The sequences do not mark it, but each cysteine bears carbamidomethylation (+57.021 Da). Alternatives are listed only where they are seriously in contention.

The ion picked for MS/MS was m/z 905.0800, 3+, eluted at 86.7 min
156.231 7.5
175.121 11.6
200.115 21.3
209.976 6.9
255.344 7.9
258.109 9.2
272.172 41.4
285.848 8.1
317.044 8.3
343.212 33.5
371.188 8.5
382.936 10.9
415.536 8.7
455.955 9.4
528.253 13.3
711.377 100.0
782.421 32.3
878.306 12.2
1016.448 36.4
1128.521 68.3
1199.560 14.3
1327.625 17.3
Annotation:
m/z 175.121: y_1
m/z 272.172: y_2
m/z 343.212: y_3
m/z 711.377: y_7
m/z 782.421: y_8
m/z 1128.521: y_11
m/z 1199.560: y_12
m/z 1327.625: y_13
m/z 200.115: b_1
m/z 528.253: b_5
m/z 1016.448: b_11
m/z 258.109: internal QE
Best match: (+43.01)-RGEAASGSGAELQEQAGCEAPEAAAPR
ID confidence: very likely
Chemical formula: C107H173N37O44S | Share of listed intensity explained: 82% | Bond coverage: 11 of 26 | Source protein: Protein FAM8A1 (FAM8A1, Q9UBU6) | Position in protein: 76-102 | Observed mass: 2712.218 Da | Order taken from the database: G2-A5, S6-E11, L12-E14, G17-E19, P21-A24

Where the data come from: The sample derives from Homo sapiens. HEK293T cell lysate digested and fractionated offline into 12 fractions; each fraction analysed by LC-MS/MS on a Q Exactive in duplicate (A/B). Experimental condition: strain: HEK293T; material: cells; method: Q Exactive, data-dependent MS/MS. Protein digestion was performed with trypsin. Fragmentation | HCD.